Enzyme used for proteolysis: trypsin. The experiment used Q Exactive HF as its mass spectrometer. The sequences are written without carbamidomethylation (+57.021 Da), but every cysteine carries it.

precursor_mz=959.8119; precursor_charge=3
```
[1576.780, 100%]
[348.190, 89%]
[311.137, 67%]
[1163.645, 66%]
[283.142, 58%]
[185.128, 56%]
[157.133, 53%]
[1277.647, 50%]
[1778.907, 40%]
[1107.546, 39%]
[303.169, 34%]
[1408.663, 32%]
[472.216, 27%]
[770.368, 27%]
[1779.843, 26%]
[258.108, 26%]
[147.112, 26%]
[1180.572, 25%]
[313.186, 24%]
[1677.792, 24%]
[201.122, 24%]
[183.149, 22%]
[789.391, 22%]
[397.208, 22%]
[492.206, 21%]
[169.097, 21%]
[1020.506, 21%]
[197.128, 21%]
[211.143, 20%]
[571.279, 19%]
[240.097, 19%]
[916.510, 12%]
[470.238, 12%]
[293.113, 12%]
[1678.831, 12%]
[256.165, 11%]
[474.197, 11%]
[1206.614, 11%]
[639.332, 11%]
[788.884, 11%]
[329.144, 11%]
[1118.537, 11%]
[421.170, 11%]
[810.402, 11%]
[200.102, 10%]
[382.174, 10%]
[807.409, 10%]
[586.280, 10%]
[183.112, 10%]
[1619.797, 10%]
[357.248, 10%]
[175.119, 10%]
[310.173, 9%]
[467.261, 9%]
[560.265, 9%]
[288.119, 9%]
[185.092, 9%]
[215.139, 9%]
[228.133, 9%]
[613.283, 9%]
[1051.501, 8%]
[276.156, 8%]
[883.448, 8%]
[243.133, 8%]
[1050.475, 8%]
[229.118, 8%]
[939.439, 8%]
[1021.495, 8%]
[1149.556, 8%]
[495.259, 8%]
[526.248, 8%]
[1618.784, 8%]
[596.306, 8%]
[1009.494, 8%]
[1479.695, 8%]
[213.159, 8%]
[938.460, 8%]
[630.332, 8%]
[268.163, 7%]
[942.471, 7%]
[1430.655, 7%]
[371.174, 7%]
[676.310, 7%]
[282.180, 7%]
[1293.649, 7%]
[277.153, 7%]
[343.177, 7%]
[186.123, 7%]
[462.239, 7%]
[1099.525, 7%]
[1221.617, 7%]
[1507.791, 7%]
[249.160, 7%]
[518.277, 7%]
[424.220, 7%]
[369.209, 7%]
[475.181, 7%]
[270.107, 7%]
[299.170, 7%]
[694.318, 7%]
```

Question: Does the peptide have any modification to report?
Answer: No, there is none to report.

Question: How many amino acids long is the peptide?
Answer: The peptide is 25 residues long.

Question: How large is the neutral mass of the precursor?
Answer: 2876.414 Da, calculated as (m/z − 1.00728) × 3.

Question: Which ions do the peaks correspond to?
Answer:
ion	m/z
y1 +K	147.11
y2 +Y	310.17
y3 +S	397.21
y4 +E	526.25
y5 +L	639.33
y6 +M	770.37
y7 +I	883.45
y8 +H	1020.51
y9 +S	1107.55
y10 +V	1206.61
y11 +A	1277.65
y14 +PAM	1576.78
y14(2+)	788.88
b2 +AL	185.13
b3 +Y	348.19
b4 +F	495.26
b9	1099.53
y11-H2O(2+)	630.33
a2	157.13
a4	467.26
int QAI	313.19
int EQA	329.14
int PAMA	371.17
int YEQ	421.17
int LYF	424.22
int PAMAV	470.24
int YFY	474.20
int YEQA	492.21

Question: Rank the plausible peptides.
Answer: ALYFYEQAITTPAMAVSHIMLESYK
Probability correct: 99%
Other possibilities: n/a

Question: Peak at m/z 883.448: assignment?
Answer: m/z 883.448 represents y7, namely the last 7 residues (IMLESYK), charge 1+.

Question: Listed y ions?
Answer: y1, y2, y3, y4, y5, y6, y7, y8, y9, y10, y11 and y14.